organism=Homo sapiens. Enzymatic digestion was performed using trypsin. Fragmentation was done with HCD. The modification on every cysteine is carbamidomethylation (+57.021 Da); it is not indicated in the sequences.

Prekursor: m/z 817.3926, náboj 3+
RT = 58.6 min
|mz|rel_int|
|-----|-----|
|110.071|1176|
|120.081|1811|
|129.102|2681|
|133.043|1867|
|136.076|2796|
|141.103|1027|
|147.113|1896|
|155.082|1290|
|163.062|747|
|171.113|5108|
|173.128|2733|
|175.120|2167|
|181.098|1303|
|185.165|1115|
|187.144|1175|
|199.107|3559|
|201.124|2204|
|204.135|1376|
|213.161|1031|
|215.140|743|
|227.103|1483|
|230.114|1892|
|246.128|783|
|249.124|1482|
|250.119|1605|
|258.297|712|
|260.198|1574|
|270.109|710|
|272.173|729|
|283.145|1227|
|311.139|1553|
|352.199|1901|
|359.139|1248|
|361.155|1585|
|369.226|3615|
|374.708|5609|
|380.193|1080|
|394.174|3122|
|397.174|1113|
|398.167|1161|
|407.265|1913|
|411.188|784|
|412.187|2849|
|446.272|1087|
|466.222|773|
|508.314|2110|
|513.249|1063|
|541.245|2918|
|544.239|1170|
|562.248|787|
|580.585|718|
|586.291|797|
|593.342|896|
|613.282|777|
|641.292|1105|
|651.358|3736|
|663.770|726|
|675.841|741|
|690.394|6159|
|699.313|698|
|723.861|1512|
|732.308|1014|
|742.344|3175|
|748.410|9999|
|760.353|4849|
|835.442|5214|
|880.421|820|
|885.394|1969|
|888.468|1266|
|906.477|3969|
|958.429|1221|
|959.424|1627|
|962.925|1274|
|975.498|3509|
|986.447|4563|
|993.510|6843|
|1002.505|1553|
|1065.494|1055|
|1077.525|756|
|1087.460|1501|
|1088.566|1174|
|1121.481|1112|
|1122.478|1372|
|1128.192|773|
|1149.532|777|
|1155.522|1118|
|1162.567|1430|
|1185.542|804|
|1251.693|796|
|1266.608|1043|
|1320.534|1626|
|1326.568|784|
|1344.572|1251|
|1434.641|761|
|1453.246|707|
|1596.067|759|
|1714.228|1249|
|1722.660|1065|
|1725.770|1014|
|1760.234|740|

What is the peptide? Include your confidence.
TPPDTTFPEPTCLSASPPNAPPR
Assignment confidence: confident, 99%

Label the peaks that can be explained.
175.120 [y1] | 272.173 [y2] | 369.226 [y3] | 651.358 [y6] | 748.410 [y7] | 374.708 [y7^2+] | 835.442 [y8] | 906.477 [y9] | 993.510 [y10] | 199.107 [b2] | 411.188 [b4] | 613.282 [b6] | 760.353 [b7] | 986.447 [b9] | 1344.572 [b12] | 352.199 [y3-NH3] | 888.468 [y9-H2O] | 975.498 [y10-H2O] | 723.861 [y14-H2O^2+] | 181.098 [b2-H2O] | 742.344 [b7-H2O] | 1065.494 [b10-H2O] | 1326.568 [b12-H2O] | 171.113 [a2] | 173.128 [internal-LS-CO] | 201.124 [internal-LS] | 227.103 [internal-PE] | 249.124 [internal-TF] | 359.139 [internal-PTC] | 361.155 [internal-CLS] | 380.193 [internal-PPNA] | 562.248 [internal-PDTTF] | 120.081 [immonium F] | 133.043 [immonium C(cam)]

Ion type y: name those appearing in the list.
y1, y2, y3, y6, y7, y8, y9 and y10.

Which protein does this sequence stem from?
Rho GTPase-activating protein 10 (ARHGAP10, A1A4S6), residues 576 to 598.

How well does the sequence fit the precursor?
The calculated m/z is 817.3934, so the error is -1.0 ppm.

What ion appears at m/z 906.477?
The signal at m/z 906.477 is annotated y9: the last 9 residues (ASPPNAPPR), charge 1+.